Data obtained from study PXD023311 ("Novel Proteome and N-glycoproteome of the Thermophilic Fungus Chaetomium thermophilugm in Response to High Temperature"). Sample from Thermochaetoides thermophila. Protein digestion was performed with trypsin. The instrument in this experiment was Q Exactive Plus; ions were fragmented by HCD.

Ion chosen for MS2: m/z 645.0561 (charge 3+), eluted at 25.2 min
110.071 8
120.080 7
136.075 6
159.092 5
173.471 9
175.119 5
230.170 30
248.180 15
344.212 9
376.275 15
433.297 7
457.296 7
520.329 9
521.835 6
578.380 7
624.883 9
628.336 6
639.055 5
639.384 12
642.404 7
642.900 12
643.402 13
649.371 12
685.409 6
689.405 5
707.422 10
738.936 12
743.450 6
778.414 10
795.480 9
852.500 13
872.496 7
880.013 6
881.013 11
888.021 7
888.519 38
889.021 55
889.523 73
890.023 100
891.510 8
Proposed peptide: [TMT6plex]-NIVEK[TMT6plex]LEESGK[TMT6plex] 99%
Chemical formula: C77[13C]12H152N17[15N]3O26
Intensity explained: 34%
Bond coverage: 10 of 10
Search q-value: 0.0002
Protein match: NADPH--cytochrome P450 reductase (cprA, G0S5R5)
Protein positions: 167-177
Fragment matches:
m/z 230.170: whole tag
m/z 376.275: y_1
m/z 643.402: b_7++ 13C
m/z 642.900: b_7++
m/z 639.384: precursor-NH3+++
m/z 738.936: y_9++
m/z 649.371: y_4
m/z 778.414: y_5
m/z 707.422: b_8++
m/z 520.329: y_3
m/z 624.883: y_7++
m/z 344.212: b_1
m/z 795.480: y_10++
m/z 457.296: b_2
m/z 433.297: y_2
m/z 578.380: b_6++
m/z 521.835: b_5++
m/z 685.409: b_4
m/z 639.055: precursor-H2O+++
m/z 689.405: y_8++